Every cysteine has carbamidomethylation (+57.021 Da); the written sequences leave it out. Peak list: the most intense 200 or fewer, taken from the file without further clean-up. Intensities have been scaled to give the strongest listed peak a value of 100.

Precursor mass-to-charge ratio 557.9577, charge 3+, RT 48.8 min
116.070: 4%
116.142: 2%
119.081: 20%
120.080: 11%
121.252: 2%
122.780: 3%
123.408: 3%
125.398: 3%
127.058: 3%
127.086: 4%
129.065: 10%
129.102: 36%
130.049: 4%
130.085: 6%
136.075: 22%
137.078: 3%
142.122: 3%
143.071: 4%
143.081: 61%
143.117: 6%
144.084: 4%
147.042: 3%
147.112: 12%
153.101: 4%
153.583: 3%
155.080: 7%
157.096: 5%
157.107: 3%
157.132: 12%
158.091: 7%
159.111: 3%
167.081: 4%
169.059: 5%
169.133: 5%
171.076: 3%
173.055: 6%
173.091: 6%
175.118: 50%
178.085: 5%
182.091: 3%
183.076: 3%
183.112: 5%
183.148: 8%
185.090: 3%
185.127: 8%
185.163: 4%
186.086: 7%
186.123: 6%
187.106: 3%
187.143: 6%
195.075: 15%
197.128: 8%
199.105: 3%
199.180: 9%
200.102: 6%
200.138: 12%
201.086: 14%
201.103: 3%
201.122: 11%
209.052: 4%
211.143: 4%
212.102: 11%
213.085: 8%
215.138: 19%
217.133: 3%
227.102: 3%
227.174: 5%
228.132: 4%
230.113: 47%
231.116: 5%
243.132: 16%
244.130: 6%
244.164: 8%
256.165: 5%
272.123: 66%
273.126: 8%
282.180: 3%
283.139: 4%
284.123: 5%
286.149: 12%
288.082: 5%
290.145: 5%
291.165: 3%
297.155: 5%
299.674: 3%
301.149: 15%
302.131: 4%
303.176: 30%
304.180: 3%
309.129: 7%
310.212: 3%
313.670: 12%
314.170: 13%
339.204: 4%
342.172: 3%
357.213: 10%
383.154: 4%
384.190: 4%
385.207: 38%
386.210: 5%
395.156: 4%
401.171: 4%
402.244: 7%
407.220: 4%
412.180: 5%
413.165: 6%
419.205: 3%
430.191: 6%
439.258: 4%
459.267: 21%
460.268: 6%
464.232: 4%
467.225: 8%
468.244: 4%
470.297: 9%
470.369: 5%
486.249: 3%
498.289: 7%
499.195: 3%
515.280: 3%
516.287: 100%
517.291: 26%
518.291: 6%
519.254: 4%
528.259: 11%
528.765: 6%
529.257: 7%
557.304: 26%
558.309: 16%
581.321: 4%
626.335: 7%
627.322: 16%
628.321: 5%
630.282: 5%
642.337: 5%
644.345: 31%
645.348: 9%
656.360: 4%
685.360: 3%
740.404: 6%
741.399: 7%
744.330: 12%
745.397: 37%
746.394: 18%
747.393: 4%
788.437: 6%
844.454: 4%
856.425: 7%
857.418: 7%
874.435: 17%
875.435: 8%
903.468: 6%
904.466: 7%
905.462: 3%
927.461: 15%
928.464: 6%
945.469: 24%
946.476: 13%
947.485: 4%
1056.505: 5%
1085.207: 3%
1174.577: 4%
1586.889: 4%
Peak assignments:
- y1 +R, 175.118
- y3 +GA, 303.176
- y4 +V, 402.244
- y5 +G, 459.267
- y6 +G, 516.287
- y7 +Q, 644.345
- y8 +T, 745.397
- y9 +E, 874.435
- y10 +A, 945.469
- y12 +TQ, 1174.577
- b2 +AA, 143.081
- b3 +E, 272.123
- b4 +L, 385.207
- b5 +I, 498.289
- y1-H2O, 157.107
- y1-NH3, 158.091
- y3-NH3, 286.149
- y7-NH3, 627.322
- y9-H2O, 856.425
- y10-H2O++, 464.232
- y11-NH3, 1056.505
- y11-H2O++, 528.259
- b6-H2O, 581.321
- a3, 244.130
- a4, 357.213
- a5, 470.297
- GA internal, 129.065
- GV-CO internal, 129.102
- GV internal, 157.096
- AE-CO internal, 173.091
- AE-H2O internal, 183.076
- QG internal, 186.086
- IT-CO internal, 187.143
- IT-H2O internal, 197.128
- LI-CO internal, 199.180
- QA internal, 200.102
- AE internal, 201.086
- TQ-H2O internal, 212.102
- IT internal, 215.138
- LI internal, 227.174
- VGA internal, 228.132
- TQ internal, 230.113
- EL internal, 243.132
- TQA-H2O internal, 283.139
- AET-H2O internal, 284.123
- TQA internal, 301.149
- AET internal, 302.131
- AEL internal, 314.170
- TQAE internal, 430.191
- b2 13C, 144.084
- TQ internal 13C, 231.116
- b3 13C, 273.126
- y3 13C, 304.180
- b4 13C, 386.210
- y5 13C, 460.268
- y6 13C, 517.291
- y6 13C2, 518.291
- y11-H2O++ 13C, 528.765
- y7-NH3 13C, 628.321
- y7 13C, 645.348
- y8 13C, 746.394
- y8 13C2, 747.393
- y9 13C, 875.435
- y10 13C, 946.476
- y10 13C2, 947.485
Best hit: AAELITQAETQGGVGAR (confidence 99%)
Modified residues: none
Monoisotopic mass: 1670.8588 Da
Backbone bonds with an ion: 13 of 16
Protein match: 6-phosphogluconate dehydrogenase (Decarboxylating) (gnd, A0A0K2GAZ1)
Residues: 32-48
Measured neutral mass: 1670.851 Da
Order not fixed by the main ion series: T6-Q7, G15-A16

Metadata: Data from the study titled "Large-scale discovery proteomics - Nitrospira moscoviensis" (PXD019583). Species: Nitrospira moscoviensis. Experimental condition: run type: fraction series; strain: M-1; genome: NZ_CP011801.1; material: cells; medium: NOB mineral salts medium with nitrite; setting: membrane bioreactor, steady state; extract: soluble protein fraction, high pH reversed-phase fractionated; fraction: high pH fraction 3. Digest: trypsin. What were the spectra measured on? Q Exactive.